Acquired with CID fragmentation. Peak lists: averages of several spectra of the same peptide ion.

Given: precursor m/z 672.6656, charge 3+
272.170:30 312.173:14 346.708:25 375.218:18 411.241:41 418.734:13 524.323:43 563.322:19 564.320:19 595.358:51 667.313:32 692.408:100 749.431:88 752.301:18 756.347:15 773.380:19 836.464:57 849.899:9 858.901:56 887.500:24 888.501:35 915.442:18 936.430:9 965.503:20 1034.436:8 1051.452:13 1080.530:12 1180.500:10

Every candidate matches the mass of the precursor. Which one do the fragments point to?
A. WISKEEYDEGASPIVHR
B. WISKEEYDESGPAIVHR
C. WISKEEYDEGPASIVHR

It's B: WISKEEYDESGPAIVHR.

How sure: near certain, 99%
Peaks accounted for: y2 = 312.173 | y3 = 411.241 | y4 = 524.323 | y5 = 595.358 | y6 = 692.408 | y6²⁺ = 346.708 | y7 = 749.431 | y7²⁺ = 375.218 | y8 = 836.464 | y8²⁺ = 418.734 | y9 = 965.503 | y10 = 1080.530 | y15²⁺ = 858.901 | y16²⁺ = 915.442 | b7 = 936.430 | b8 = 1051.452 | b9 = 1180.500 | y15-H2O²⁺ = 849.899 | b6-NH3 = 756.347 | b8-NH3 = 1034.436 | a2 = 272.170